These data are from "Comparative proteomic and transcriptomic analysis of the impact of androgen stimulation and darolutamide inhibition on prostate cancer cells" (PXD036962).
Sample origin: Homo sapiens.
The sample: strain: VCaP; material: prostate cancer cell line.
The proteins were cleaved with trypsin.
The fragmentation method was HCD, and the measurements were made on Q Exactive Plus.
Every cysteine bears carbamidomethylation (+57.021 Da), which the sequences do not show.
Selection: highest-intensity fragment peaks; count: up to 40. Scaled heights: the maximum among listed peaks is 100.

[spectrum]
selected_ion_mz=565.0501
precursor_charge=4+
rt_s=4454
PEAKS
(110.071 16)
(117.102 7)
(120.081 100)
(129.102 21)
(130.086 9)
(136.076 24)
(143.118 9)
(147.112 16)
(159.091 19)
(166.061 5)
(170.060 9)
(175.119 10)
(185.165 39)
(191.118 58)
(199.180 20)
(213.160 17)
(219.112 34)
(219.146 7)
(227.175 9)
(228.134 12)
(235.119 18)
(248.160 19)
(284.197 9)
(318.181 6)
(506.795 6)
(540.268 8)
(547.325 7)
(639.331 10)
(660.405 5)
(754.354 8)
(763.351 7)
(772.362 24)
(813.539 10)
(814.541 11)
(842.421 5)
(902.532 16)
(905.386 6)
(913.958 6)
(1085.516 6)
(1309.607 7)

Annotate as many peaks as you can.
120.081 = imm(F) | 191.118 = a2 | 185.165 = internal VI-CO | 219.112 = b2 | 772.362 = y13++ | 136.076 = imm(Y) | 129.102 = y1-H2O | 199.180 = internal IL-CO | 248.160 = y2 | 235.119 = internal PH | 213.160 = internal VI | 110.071 = imm(H) | 147.112 = y1 | 639.331 = y5 | 130.086 = y1-NH3 | 227.175 = internal IL | 284.197 = internal ILG | 540.268 = y4 | 754.354 = y6 | 1309.607 = y11 | 763.351 = y13-H2O++ | 913.958 = y16++ | 318.181 = b3 | 1085.516 = y9

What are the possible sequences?
1. AFVILGIPHSHSMLDVYETK [0.99]

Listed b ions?
b2 and b3.